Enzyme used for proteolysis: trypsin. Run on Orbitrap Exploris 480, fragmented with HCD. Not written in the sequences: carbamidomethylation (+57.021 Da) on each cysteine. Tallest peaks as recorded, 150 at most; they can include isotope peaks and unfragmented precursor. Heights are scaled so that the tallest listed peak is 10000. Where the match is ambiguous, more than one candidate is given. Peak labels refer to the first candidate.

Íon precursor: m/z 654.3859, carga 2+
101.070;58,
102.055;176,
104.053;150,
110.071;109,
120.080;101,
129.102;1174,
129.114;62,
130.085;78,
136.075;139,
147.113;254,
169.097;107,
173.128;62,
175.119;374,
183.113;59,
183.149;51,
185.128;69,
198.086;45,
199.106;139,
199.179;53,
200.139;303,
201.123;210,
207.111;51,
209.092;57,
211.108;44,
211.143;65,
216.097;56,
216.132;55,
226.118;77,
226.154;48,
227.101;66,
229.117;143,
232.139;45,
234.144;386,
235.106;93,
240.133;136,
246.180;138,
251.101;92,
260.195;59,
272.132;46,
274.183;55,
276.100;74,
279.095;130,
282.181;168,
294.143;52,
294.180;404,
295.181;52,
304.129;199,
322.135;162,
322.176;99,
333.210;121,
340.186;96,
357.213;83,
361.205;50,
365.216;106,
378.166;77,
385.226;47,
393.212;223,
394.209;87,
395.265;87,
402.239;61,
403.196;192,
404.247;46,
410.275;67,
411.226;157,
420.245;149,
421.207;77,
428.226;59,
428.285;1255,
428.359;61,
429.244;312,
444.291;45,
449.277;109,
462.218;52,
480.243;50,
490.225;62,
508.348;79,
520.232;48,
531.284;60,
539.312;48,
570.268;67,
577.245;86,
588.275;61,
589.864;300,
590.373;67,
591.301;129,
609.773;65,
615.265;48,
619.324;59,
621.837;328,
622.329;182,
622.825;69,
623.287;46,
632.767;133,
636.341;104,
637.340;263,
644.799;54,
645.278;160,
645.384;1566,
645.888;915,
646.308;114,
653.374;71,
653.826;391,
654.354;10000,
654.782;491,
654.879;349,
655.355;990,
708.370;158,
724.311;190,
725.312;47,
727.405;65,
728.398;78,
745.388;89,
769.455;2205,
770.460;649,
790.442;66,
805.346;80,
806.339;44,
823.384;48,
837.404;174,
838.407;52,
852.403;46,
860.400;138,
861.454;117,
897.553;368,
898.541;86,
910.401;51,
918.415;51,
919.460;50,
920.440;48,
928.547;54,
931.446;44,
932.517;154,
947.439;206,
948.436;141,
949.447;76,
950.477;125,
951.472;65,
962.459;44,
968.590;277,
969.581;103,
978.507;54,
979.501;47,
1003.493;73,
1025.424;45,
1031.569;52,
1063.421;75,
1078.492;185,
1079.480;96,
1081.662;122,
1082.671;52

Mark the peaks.
175.119 y1 +R; 274.183 y2 +V; 444.291 y4 +VA; 769.455 y7 +PEV; 385.226 y7++; 897.553 y8 +K; 449.277 y8++; 968.590 y9 +A; 1081.662 y10 +L; 589.864 y11++ +P; 227.101 b2 +EP; 340.186 b3 +L; 411.226 b4 +A; 539.312 b5 +K; 209.092 b2-H2O; 322.176 b3-H2O; 393.212 b4-H2O; 102.055 a1; 199.106 a2; 645.384 p-H2O++; 282.181 internal PLA; 410.275 internal PLAK; 129.114 R immonium; 645.888 p-H2O++ 13C; 770.460 y7 13C; 1082.671 y10 13C

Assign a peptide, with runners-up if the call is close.
EPLAKPEVVAVR
Estimated probability: 99%
Competing matches: none found

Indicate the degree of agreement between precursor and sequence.
Theoretical m/z 654.3877; mass error -2.8 ppm.

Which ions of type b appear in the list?
b2, b3, b4 and b5.

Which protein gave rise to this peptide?
Pantothenate synthetase (panC, Q1M4A1, Rhizobium johnstonii), residues 234 to 245; number of other genes with the same peptide: 1.

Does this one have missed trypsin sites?
The peptide contains none.